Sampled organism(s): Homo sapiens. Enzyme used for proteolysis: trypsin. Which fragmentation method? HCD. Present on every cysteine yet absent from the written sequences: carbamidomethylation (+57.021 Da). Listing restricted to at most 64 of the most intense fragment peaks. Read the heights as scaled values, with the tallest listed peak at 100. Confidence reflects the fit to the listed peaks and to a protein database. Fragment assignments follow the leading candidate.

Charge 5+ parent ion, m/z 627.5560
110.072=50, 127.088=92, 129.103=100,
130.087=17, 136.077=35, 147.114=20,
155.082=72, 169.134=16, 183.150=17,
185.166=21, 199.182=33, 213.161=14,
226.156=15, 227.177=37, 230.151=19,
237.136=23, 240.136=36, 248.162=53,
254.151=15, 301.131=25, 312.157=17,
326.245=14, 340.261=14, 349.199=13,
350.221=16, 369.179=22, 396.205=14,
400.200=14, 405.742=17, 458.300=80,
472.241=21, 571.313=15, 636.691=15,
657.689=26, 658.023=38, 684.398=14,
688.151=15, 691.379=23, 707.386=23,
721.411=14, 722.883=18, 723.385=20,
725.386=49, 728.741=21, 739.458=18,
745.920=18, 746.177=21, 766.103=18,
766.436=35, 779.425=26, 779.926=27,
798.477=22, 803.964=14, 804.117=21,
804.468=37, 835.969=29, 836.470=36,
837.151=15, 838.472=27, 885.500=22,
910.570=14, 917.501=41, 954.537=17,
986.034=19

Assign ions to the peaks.
imm H: 110.072
a2: 127.088
y1-H2O: 129.103
y1-NH3: 130.087
imm Y: 136.077
y1: 147.114
b2: 155.082
int(VI-CO): 185.166
int(II-CO): 199.182
int(VI): 213.161
a3: 226.156
int(II): 227.177
y2-H2O: 230.151
int(VH): 237.136
y2: 248.162
b3: 254.151
int(HY): 301.131
int(PVD): 312.157
int(VII): 326.245
int(IIL): 340.261
int(LVH): 350.221
b4: 369.179
int(VHY): 400.200
y4: 458.300
int(VDEK): 472.241
y15^3: 657.689
y15^3 13C: 658.023
y11^2: 722.883
y11^2 13C: 723.385
b7: 725.386
y18^3: 766.103
y18^3 13C: 766.436
y12^2: 779.425
y12^2 13C: 779.926
y7-CH4SO: 798.477
y13-CH4SO^2: 803.964
y13^2: 835.969
y13^2 13C: 836.470
b8: 838.472
y14-CH4SO^2: 885.500
y14^2: 917.501
y15^2: 986.034

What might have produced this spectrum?
GPVDEKVIILVHYLLYKYQM[Oxidation]KEPITK
Posterior probability: 99%
Lower-ranked matches: none found

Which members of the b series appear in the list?
b2, b3, b4, b7 and b8.

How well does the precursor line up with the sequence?
By calculation the m/z is 627.5532, which means an error of +4.4 ppm.

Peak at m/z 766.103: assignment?
m/z 766.103 is y18^3: the last 18 residues (ILVHYLLYKYQMKEPITK), charge 3+.